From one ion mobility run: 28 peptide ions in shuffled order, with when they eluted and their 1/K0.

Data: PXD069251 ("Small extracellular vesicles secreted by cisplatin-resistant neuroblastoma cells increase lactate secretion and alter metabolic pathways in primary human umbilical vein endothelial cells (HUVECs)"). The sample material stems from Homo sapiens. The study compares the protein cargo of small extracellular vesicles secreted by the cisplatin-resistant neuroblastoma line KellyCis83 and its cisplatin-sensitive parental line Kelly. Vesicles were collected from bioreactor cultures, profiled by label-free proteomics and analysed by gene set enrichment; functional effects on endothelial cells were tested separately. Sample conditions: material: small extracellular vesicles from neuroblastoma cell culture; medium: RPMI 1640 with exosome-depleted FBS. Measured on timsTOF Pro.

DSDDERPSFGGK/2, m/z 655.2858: 12.2 min, 1/K0 0.930
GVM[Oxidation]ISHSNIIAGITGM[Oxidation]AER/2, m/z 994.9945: 32.1 min, 1/K0 1.188
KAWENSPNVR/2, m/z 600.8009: 10.9 min, 1/K0 0.896
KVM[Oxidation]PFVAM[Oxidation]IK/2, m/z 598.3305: 19.9 min, 1/K0 0.925
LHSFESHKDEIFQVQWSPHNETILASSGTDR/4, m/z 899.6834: 33.2 min, 1/K0 1.089
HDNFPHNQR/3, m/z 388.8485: 8.5 min, 1/K0 0.737
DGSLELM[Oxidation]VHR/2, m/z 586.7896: 18.9 min, 1/K0 0.901
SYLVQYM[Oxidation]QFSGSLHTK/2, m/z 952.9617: 30.9 min, 1/K0 1.191
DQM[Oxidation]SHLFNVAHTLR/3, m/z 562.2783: 24.2 min, 1/K0 0.866
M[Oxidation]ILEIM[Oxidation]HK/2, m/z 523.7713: 14.9 min, 1/K0 0.860
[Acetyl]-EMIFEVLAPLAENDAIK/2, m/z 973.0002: 53.6 min, 1/K0 1.166
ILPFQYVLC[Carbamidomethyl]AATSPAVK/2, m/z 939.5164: 55.7 min, 1/K0 1.143
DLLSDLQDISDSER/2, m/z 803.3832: 49.1 min, 1/K0 1.046
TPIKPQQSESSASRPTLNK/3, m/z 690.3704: 11.3 min, 1/K0 0.961
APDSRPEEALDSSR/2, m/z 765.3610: 13.1 min, 1/K0 1.023
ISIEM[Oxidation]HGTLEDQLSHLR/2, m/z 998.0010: 31.4 min, 1/K0 1.218
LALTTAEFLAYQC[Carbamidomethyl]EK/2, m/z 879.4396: 41.3 min, 1/K0 1.110
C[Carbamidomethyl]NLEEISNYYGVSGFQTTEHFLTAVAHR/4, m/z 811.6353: 51.1 min, 1/K0 1.026
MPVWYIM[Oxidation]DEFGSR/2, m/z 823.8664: 44.0 min, 1/K0 1.051
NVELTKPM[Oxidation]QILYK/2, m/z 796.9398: 25.8 min, 1/K0 1.066
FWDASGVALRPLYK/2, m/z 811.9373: 37.7 min, 1/K0 1.105
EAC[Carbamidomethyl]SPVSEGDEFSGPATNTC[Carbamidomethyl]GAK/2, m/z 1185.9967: 24.2 min, 1/K0 1.202
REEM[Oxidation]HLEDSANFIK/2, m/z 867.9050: 18.6 min, 1/K0 1.071
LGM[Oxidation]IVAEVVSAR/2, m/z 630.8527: 32.5 min, 1/K0 0.955
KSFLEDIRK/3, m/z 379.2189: 17.4 min, 1/K0 0.709
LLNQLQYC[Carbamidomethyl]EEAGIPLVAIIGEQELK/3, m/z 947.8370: 58.5 min, 1/K0 1.028
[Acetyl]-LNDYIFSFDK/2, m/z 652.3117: 48.4 min, 1/K0 0.931
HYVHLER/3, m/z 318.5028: 9.1 min, 1/K0 0.696